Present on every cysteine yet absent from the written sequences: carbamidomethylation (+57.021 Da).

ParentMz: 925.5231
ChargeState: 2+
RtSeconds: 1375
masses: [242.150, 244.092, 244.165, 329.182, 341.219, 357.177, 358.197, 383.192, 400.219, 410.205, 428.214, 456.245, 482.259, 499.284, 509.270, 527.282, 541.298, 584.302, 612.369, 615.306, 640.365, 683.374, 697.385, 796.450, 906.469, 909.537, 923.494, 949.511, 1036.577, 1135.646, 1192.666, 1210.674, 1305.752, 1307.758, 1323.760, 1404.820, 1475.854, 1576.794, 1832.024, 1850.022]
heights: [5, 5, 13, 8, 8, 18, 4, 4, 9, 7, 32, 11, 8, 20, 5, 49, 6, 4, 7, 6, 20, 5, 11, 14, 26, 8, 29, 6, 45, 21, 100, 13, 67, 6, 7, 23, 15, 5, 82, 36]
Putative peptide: GLDAGIIVGSFSAAIFALK (tentative, 60%)
Neutral mass: 1849.032 Da
Interpreted peaks:
1210.674: y12
1323.760: y13 +I
357.177: b4
527.282: b6 +GI
640.365: b7 +I
796.450: b9 +VG
1036.577: y10-H2O
1192.666: y12-H2O
1305.752: y13-H2O
1475.854: y15-H2O
509.270: b6-H2O
329.182: a4
499.284: a6
612.369: a7
242.150: internal AGI
244.092: internal DAG

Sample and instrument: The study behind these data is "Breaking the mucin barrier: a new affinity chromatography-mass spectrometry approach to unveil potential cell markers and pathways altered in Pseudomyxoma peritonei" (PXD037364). Organisms in this study: Homo sapiens and Trypanosoma cruzi cruzi. Mucin homogenised, Con A then albumin/IgG depletion columns, acetone precipitation, EasyPep trypsin digestion; nanoLC on TripleTOF 6600+, pooled DDA runs for spectral library, samples by SWATH DIA. The peptides result from digestion with trypsin. MS used: TripleTOF 6600.